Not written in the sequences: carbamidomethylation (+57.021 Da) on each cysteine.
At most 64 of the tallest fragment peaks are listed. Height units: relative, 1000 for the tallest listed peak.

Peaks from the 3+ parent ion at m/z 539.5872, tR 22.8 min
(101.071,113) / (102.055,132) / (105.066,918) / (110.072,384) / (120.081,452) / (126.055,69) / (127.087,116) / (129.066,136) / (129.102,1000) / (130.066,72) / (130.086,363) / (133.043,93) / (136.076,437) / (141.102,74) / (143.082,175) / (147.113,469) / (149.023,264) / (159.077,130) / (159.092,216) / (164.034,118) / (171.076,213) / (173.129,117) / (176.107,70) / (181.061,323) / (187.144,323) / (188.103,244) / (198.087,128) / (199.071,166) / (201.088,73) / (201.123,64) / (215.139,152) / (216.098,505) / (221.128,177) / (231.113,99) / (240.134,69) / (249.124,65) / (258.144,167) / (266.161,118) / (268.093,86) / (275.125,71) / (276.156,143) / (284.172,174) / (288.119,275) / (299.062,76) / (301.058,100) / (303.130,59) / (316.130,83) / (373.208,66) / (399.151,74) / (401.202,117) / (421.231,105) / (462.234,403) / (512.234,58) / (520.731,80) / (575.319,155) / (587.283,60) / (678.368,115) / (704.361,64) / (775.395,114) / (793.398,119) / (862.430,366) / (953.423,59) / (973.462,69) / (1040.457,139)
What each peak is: 147.113 -> y1 | 284.172 -> y2 | 421.231 -> y3 | 678.368 -> y6 | 793.398 -> y7 | 953.423 -> y8 | 1040.457 -> y9 | 520.731 -> y9(2+) | 216.098 -> b2 | 129.102 -> y1-H2O | 130.086 -> y1-NH3 | 266.161 -> y2-H2O | 198.087 -> b2-H2O | 199.071 -> b2-NH3 | 188.103 -> a2 | 240.134 -> internal GSL-H2O | 258.144 -> internal GSL | 110.072 -> imm. H | 120.081 -> imm. F | 133.043 -> imm. C(cam)
Top candidate: NTFTLSCDGSLHHK
Conf.: 99%
Alternative assignments: none
Modified residues: only the fixed ones
Molecular formula: C68H105N21O23S
Error: -0.9 ppm
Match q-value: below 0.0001
Protein's organism: Mus musculus
Observed mass: 1615.740 Da

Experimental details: Sample origin: Mus musculus. Experimental condition: fraction: SAX fraction pH 3. Proteolytic enzyme: trypsin. Fragmentation = HCD.